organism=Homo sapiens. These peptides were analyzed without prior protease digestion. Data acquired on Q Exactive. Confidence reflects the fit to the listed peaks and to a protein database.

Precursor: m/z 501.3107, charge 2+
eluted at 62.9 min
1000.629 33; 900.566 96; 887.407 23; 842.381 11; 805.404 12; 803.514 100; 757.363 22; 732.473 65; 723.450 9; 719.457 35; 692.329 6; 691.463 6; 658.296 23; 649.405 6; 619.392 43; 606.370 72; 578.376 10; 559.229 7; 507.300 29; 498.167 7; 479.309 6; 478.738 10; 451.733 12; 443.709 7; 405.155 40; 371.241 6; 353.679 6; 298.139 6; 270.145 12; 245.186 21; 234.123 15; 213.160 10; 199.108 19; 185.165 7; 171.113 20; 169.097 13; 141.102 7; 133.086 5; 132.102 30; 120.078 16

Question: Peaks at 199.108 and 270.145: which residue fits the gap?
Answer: Here the gap is 71.037, a match for alanine (A) with its residue mass of 71.037.

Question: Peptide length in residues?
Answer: It contains 9 residues.

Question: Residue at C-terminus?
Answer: Leucine or isoleucine [L/I].

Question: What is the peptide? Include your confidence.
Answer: TPALARLFL
Conf.: confident, 99%

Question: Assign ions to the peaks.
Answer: y1 (132.10), y5 (619.39), y6 (732.47), y7 (803.51), y8 (900.57), b2 (199.11), b3 (270.15), b7 (723.45), a2 (171.11), PA-28 internal (141.10), PA internal (169.10)

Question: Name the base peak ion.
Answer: The peak at m/z 803.514 is y7: the last 7 residues (ALARLFL), charge 1+.

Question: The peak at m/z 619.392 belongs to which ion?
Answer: Ion y5 is the peak at m/z 619.392: the last 5 residues (ARLFL), charge 1+.

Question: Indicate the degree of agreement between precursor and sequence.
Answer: m/z calculated: 501.3108. Resulting error: -0.1 ppm.